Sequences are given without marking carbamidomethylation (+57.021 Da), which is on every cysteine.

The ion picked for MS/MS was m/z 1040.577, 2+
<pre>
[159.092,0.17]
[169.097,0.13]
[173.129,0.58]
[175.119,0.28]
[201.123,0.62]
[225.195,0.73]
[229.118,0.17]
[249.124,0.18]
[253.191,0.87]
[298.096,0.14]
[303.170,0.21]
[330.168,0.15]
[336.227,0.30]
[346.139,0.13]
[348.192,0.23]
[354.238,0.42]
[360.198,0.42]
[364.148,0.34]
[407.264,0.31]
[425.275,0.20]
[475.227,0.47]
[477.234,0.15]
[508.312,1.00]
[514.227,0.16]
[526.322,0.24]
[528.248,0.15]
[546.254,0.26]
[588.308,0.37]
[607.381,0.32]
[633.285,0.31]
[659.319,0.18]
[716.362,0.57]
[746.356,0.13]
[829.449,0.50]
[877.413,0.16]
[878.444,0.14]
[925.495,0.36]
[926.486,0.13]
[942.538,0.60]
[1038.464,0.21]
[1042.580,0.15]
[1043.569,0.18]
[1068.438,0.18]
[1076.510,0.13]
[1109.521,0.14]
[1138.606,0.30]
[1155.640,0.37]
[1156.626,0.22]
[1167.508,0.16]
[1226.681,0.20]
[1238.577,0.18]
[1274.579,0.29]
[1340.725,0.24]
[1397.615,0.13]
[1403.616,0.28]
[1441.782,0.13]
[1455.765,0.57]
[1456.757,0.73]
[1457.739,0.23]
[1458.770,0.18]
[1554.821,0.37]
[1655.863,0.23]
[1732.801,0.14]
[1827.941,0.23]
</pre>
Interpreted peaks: y1 = 175.119 | y3 = 360.198 | y4 = 475.227 | y5 = 588.308 | y6 = 716.362 | y7 = 829.449 | y8 = 942.538 | y10 = 1155.640 | y11 = 1226.681 | y12 = 1340.725 | y13 = 1455.765 | y14 = 1554.821 | y15 = 1655.863 | y17 = 1827.941 | b2 = 253.191 | b3 = 354.238 | b4 = 425.275 | b5 = 526.322 | b9 = 925.495 | b11 = 1138.606 | b3-H2O = 336.227 | b4-H2O = 407.264 | b5-H2O = 508.312 | b6-H2O = 607.381 | a2 = 225.195 | int(TV-CO) = 173.129 | int(TV) = 201.123 | int(ID) = 229.118 | y13+i = 1456.757
Suggested sequence: (+26.02)-ILTATVDNANVLLQIDNAR
Assignment confidence: 75%
Not ruled out: other (25%)
Measured neutral mass: 2079.139 Da

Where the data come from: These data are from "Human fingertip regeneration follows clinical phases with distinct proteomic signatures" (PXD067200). In terms of species, the sample is from Homo sapiens. The sample: material: wound fluid; clinical group: fingertip amputation wound; treatment: silicone finger cap. Proteolysis was carried out with trypsin. Tandem mass spectra were obtained on Q Exactive HF.